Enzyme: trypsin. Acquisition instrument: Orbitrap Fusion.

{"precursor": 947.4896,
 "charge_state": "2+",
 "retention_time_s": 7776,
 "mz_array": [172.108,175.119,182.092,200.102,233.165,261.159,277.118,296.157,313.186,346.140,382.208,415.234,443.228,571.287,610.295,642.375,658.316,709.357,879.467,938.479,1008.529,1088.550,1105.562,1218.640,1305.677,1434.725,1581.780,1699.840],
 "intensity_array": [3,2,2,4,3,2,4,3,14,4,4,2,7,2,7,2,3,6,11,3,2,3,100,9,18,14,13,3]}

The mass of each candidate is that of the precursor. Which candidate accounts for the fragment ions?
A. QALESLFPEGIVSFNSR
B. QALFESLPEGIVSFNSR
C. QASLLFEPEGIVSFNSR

Answer: B

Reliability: confident
Marked peaks: 172.108: a_2; 175.119: y_1; 182.092: b_2-H2O; 200.102: b_2; 233.165: int(LF-CO); 261.159: int(LF); 277.118: int(FE); 296.157: b_3-NH3; 313.186: b_3; 443.228: b_4-NH3; 571.287: b_5-H2O; 610.295: y_5; 658.316: b_6-H2O; 709.357: y_6; 879.467: y_8; 938.479: parent-H2O(2+); 1088.550: y_10-NH3; 1105.562: y_10; 1218.640: y_11; 1305.677: y_12; 1434.725: y_13; 1581.780: y_14